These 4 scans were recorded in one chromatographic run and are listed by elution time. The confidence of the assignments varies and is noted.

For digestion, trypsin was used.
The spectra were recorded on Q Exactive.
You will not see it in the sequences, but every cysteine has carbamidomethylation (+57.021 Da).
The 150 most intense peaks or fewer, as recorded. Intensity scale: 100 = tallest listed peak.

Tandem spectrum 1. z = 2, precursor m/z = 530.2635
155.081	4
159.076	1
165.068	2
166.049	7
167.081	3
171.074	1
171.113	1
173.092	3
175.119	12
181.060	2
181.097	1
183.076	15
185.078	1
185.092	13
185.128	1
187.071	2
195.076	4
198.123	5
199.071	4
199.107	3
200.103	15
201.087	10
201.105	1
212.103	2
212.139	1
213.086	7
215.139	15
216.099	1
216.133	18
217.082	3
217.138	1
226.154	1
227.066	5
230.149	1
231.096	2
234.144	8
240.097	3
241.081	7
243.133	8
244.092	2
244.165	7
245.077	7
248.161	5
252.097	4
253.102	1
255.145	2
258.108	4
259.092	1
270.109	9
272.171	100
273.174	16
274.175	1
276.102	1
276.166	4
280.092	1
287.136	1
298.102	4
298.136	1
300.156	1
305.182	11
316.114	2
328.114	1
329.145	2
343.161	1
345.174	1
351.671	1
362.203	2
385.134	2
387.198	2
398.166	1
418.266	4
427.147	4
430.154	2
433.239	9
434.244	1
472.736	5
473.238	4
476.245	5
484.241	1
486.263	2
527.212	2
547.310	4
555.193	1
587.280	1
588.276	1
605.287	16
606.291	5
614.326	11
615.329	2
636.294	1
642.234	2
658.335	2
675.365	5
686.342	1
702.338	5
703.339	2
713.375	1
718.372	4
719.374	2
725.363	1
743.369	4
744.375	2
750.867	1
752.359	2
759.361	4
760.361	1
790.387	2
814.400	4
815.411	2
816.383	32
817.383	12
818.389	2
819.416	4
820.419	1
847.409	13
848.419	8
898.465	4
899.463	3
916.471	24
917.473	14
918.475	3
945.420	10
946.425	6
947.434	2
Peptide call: unassigned

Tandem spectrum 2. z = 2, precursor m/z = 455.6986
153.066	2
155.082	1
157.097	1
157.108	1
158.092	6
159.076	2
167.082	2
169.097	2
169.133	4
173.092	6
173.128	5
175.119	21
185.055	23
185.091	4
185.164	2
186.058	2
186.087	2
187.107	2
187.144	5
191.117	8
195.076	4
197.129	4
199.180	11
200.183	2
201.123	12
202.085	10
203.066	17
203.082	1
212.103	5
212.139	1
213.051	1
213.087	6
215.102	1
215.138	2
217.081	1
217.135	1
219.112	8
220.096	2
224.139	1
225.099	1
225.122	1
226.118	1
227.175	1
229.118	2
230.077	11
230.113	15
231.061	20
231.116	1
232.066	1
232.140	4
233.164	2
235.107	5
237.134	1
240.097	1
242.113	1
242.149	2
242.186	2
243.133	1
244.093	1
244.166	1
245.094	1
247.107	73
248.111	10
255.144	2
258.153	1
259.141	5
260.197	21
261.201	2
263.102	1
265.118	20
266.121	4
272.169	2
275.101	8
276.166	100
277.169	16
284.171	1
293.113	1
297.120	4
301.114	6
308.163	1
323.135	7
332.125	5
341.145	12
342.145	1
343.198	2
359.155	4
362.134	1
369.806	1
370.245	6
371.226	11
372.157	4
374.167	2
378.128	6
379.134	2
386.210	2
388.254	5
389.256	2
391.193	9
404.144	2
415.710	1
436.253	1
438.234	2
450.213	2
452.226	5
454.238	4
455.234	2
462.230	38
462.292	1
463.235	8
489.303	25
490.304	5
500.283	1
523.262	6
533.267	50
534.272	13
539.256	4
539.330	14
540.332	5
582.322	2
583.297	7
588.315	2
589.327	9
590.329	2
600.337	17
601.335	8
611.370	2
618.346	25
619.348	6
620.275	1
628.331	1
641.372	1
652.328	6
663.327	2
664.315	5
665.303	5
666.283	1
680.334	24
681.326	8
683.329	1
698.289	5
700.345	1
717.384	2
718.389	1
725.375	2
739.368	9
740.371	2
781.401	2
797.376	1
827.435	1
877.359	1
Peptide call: DDFAADTR, 95%
Fragment annotation:
175.119	y1
276.166	y2
391.193	y3
462.230	y4
533.267	y5
680.334	y6
231.061	b2
378.128	b3
157.108	y1-H2O
158.092	y1-NH3
258.153	y2-H2O
259.141	y2-NH3
374.167	y3-NH3
213.051	b2-H2O
203.066	a2
359.155	int. AADT
232.066	b2 M+1
277.169	y2 M+1
379.134	b3 M+1
463.235	y4 M+1
534.272	y5 M+1

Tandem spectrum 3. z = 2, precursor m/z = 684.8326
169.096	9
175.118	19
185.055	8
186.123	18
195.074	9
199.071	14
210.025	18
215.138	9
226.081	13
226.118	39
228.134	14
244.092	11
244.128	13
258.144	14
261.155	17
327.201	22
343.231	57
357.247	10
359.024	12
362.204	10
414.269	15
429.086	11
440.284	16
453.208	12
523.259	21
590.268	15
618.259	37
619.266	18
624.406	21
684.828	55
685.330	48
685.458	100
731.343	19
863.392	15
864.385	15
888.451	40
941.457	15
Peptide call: none found

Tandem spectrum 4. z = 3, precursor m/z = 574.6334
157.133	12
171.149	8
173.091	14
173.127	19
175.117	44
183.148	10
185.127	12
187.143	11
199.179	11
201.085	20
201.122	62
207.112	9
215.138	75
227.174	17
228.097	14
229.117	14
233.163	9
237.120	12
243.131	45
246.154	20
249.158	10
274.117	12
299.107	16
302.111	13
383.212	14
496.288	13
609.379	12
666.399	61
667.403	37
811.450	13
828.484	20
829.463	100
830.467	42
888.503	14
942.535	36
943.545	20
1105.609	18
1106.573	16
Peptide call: IESSAEYLYGLIHAR, 99%
Fragment annotation:
175.117	y1
246.154	y2
383.212	y3
609.379	y5
666.399	y6
829.463	y7
1105.609	y9
243.131	b2
215.138	a2
173.091	int. AE-CO
199.179	int. LI-CO
201.085	int. AE
227.174	int. LI
667.403	y6 M+1
830.467	y7 M+1